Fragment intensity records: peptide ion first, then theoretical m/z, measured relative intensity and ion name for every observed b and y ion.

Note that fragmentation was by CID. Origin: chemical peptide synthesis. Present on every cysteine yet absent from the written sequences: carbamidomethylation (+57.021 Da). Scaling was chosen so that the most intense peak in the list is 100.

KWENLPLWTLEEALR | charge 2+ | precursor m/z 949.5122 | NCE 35
mass:288.203 intensity:1 annotation:y(2)
mass:315.182 intensity:2 annotation:b(2)
mass:359.240 intensity:2 annotation:y(3)
mass:416.232 intensity:1 annotation:y(7)++
mass:441.248 intensity:1 annotation:b(7)++
mass:444.224 intensity:3 annotation:b(3)
mass:488.283 intensity:4 annotation:y(4)
mass:509.272 intensity:1 annotation:y(8)++
mass:534.287 intensity:1 annotation:b(8)++
mass:558.267 intensity:1 annotation:b(4)
mass:614.340 intensity:1 annotation:y(10)++
mass:617.325 intensity:3 annotation:y(5)
mass:641.353 intensity:1 annotation:b(10)++
mass:670.882 intensity:1 annotation:y(11)++
mass:671.351 intensity:12 annotation:b(5)
mass:705.874 intensity:1 annotation:b(11)++
mass:730.409 intensity:4 annotation:y(6)
mass:768.404 intensity:1 annotation:b(6)
mass:770.396 intensity:1 annotation:b(12)++
mass:792.425 intensity:1 annotation:y(13)++
mass:805.914 intensity:3 annotation:b(13)++
mass:831.457 intensity:12 annotation:y(7)
mass:862.456 intensity:1 annotation:b(14)++
mass:881.488 intensity:3 annotation:b(7)
mass:885.465 intensity:7 annotation:y(14)++
mass:1017.536 intensity:10 annotation:y(8)
mass:1067.567 intensity:3 annotation:b(8)
mass:1130.620 intensity:3 annotation:y(9)
mass:1168.615 intensity:1 annotation:b(9)
mass:1227.673 intensity:100 annotation:y(10)
mass:1281.699 intensity:1 annotation:b(10)
mass:1340.757 intensity:7 annotation:y(11)
mass:1410.742 intensity:2 annotation:b(11)
mass:1454.800 intensity:8 annotation:y(12)
mass:1539.784 intensity:1 annotation:b(12)
mass:1583.843 intensity:7 annotation:y(13)
mass:1610.821 intensity:1 annotation:b(13)
mass:1723.905 intensity:1 annotation:b(14)
mass:1769.922 intensity:2 annotation:y(14)

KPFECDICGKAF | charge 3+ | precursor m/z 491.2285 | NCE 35
mass:166.086 intensity:7 annotation:y(1)
mass:183.113 intensity:1 annotation:y(3)++
mass:187.115 intensity:1 annotation:b(3)++
mass:211.624 intensity:1 annotation:y(4)++
mass:226.155 intensity:4 annotation:b(2)
mass:237.123 intensity:2 annotation:y(2)
mass:251.637 intensity:1 annotation:b(4)++
mass:291.639 intensity:17 annotation:y(5)++
mass:331.652 intensity:1 annotation:b(5)++
mass:348.181 intensity:11 annotation:y(6)++
mass:365.218 intensity:1 annotation:y(3)
mass:373.223 intensity:2 annotation:b(3)
mass:389.165 intensity:12 annotation:b(6)++
mass:405.694 intensity:1 annotation:y(7)++
mass:422.240 intensity:32 annotation:y(4)
mass:445.707 intensity:46 annotation:b(7)++
mass:485.710 intensity:1 annotation:y(8)++
mass:502.266 intensity:3 annotation:b(4)
mass:525.723 intensity:27 annotation:b(8)++
mass:550.231 intensity:2 annotation:y(9)++
mass:554.234 intensity:1 annotation:b(9)++
mass:582.270 intensity:100 annotation:y(5)
mass:618.281 intensity:4 annotation:b(10)++
mass:623.765 intensity:17 annotation:y(10)++
mass:653.800 intensity:22 annotation:b(11)++
mass:662.297 intensity:3 annotation:b(5)
mass:672.292 intensity:6 annotation:y(11)++
mass:695.354 intensity:4 annotation:y(6)
mass:777.324 intensity:28 annotation:b(6)
mass:810.381 intensity:1 annotation:y(7)
mass:890.408 intensity:9 annotation:b(7)
mass:970.412 intensity:1 annotation:y(8)
mass:1050.438 intensity:1 annotation:b(8)
mass:1099.455 intensity:1 annotation:y(9)
mass:1107.460 intensity:1 annotation:b(9)

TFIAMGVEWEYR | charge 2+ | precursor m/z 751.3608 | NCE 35
mass:249.123 intensity:16 annotation:b(2)
mass:338.182 intensity:20 annotation:y(2)
mass:362.207 intensity:18 annotation:b(3)
mass:433.245 intensity:20 annotation:b(4)
mass:441.211 intensity:2 annotation:y(6)++
mass:467.225 intensity:19 annotation:y(3)
mass:535.242 intensity:6 annotation:y(8)++
mass:564.285 intensity:32 annotation:b(5)
mass:570.761 intensity:5 annotation:y(9)++
mass:621.307 intensity:24 annotation:b(6)
mass:627.303 intensity:34 annotation:y(10)++
mass:653.304 intensity:46 annotation:y(4)
mass:700.837 intensity:8 annotation:y(11)++
mass:720.375 intensity:60 annotation:b(7)
mass:782.347 intensity:69 annotation:y(5)
mass:849.417 intensity:27 annotation:b(8)
mass:881.415 intensity:22 annotation:y(6)
mass:938.437 intensity:100 annotation:y(7)
mass:1035.497 intensity:10 annotation:b(9)
mass:1069.477 intensity:39 annotation:y(8)
mass:1140.514 intensity:40 annotation:y(9)
mass:1164.539 intensity:16 annotation:b(10)
mass:1253.598 intensity:19 annotation:y(10)
mass:1327.603 intensity:14 annotation:b(11)
mass:1400.667 intensity:1 annotation:y(11)

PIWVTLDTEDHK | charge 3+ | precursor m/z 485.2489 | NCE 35
mass:142.589 intensity:1 annotation:y(2)++
mass:147.113 intensity:1 annotation:y(1)
mass:200.103 intensity:1 annotation:y(3)++
mass:211.144 intensity:17 annotation:b(2)
mass:264.624 intensity:1 annotation:y(4)++
mass:284.172 intensity:8 annotation:y(2)
mass:315.148 intensity:20 annotation:y(5)++
mass:372.662 intensity:11 annotation:y(6)++
mass:397.223 intensity:8 annotation:b(3)
mass:399.199 intensity:6 annotation:y(3)
mass:429.204 intensity:10 annotation:y(7)++
mass:496.292 intensity:8 annotation:b(4)
mass:528.241 intensity:8 annotation:y(4)
mass:529.262 intensity:16 annotation:y(9)++
mass:597.340 intensity:14 annotation:b(5)
mass:622.301 intensity:100 annotation:y(10)++
mass:629.289 intensity:14 annotation:y(5)
mass:654.317 intensity:4 annotation:b(11)++
mass:678.843 intensity:22 annotation:y(11)++
mass:710.424 intensity:3 annotation:b(6)
mass:744.316 intensity:24 annotation:y(6)
mass:825.451 intensity:8 annotation:b(7)
mass:857.400 intensity:6 annotation:y(7)
mass:926.498 intensity:1 annotation:b(8)
mass:958.448 intensity:13 annotation:y(8)
mass:1055.541 intensity:1 annotation:b(9)
mass:1057.516 intensity:2 annotation:y(9)
mass:1170.568 intensity:1 annotation:b(10)